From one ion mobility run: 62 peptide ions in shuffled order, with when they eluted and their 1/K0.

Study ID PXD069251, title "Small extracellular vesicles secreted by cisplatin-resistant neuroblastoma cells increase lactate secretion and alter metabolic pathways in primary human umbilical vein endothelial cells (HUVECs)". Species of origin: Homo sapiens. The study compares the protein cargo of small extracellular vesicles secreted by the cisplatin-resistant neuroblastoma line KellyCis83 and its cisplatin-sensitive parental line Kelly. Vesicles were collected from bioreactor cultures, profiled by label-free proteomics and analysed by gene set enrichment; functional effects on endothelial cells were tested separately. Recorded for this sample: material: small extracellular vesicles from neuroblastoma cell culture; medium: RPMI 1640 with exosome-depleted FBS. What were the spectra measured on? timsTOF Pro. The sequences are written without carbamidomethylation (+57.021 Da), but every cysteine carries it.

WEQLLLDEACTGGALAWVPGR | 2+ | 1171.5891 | 53.3 min | 1.261
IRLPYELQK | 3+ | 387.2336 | 26.1 min | 0.761
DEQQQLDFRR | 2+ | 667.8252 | 16.1 min | 0.945
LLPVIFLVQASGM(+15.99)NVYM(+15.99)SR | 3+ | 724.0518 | 55.7 min | 0.995
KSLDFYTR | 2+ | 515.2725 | 16.6 min | 0.868
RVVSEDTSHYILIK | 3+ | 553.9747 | 22.5 min | 0.866
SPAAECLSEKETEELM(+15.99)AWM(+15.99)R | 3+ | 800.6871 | 34.5 min | 1.032
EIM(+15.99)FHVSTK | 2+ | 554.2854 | 17.9 min | 0.868
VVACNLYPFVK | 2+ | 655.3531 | 35.8 min | 0.953
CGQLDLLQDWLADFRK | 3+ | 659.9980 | 56.4 min | 0.916
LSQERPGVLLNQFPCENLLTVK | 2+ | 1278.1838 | 44.0 min | 1.343
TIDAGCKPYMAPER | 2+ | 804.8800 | 16.7 min | 1.073
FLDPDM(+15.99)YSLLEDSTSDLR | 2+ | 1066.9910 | 46.6 min | 1.214
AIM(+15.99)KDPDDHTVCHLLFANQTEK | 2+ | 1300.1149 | 25.1 min | 1.274
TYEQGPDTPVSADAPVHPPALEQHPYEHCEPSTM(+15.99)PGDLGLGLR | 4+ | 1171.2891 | 35.2 min | 0.975
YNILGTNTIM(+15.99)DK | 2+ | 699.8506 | 28.9 min | 1.003
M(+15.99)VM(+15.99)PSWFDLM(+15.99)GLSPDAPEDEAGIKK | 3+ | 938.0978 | 44.2 min | 1.004
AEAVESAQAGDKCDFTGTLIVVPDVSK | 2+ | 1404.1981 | 38.9 min | 1.396
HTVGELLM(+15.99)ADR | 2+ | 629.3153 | 21.5 min | 0.942
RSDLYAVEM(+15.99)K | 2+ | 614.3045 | 13.5 min | 0.925
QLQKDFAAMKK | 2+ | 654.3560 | 10.3 min | 0.960
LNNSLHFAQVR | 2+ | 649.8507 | 20.1 min | 0.981
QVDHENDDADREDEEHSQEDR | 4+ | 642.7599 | 7.8 min | 0.854
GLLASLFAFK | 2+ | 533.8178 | 53.5 min | 0.874
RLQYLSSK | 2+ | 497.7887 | 11.7 min | 0.853
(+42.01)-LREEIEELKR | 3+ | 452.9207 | 22.5 min | 0.746
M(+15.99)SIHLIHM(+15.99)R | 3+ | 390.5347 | 10.8 min | 0.715
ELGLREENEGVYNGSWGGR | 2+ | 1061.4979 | 28.1 min | 1.172
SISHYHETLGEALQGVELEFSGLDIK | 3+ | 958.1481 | 51.8 min | 1.019
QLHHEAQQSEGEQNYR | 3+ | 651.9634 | 7.6 min | 0.859
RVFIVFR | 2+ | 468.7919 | 26.8 min | 0.818
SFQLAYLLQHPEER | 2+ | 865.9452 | 39.5 min | 1.148
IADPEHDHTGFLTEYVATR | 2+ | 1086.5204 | 30.2 min | 1.207
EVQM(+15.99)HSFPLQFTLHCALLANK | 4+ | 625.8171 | 40.8 min | 0.910
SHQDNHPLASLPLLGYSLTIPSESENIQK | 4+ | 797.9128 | 47.6 min | 1.097
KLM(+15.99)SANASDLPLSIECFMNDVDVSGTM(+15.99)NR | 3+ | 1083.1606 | 51.9 min | 1.052
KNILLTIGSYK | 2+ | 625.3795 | 30.3 min | 0.937
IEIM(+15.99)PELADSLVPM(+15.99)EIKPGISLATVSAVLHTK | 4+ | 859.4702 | 54.3 min | 1.101
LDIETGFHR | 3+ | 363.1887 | 22.3 min | 0.720
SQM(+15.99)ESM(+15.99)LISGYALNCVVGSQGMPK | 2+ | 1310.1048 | 42.1 min | 1.297
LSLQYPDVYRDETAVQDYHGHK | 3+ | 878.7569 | 34.6 min | 1.070
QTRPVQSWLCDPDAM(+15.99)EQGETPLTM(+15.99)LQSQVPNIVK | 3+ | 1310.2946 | 47.4 min | 1.134
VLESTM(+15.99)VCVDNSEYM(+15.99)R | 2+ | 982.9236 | 23.5 min | 1.123
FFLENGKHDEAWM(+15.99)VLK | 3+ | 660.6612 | 34.1 min | 0.930
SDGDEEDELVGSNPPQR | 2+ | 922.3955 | 20.3 min | 1.076
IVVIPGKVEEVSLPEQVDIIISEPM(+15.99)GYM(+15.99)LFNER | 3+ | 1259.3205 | 55.9 min | 1.125
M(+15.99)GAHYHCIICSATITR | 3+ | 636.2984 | 18.7 min | 0.866
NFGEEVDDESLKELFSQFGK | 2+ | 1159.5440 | 51.2 min | 1.251
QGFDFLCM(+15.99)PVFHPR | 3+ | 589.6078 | 41.4 min | 0.835
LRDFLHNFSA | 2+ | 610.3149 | 31.1 min | 0.927
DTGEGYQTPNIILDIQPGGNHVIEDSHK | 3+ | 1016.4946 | 38.4 min | 1.023
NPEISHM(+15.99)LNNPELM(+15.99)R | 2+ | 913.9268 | 20.0 min | 1.109
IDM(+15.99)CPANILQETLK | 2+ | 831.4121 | 40.4 min | 1.070
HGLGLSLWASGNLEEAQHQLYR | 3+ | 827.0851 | 40.3 min | 1.043
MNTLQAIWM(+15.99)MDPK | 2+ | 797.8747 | 45.1 min | 1.055
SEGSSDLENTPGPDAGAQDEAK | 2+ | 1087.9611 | 17.6 min | 1.158
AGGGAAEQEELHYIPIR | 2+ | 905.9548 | 28.9 min | 1.160
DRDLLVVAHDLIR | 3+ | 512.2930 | 38.2 min | 0.835
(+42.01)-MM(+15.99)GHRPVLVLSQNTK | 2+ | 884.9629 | 24.4 min | 1.114
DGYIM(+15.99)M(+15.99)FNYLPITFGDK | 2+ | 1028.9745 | 52.4 min | 1.184
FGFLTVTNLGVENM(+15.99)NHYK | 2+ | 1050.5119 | 40.2 min | 1.270
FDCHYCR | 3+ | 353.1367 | 10.2 min | 0.699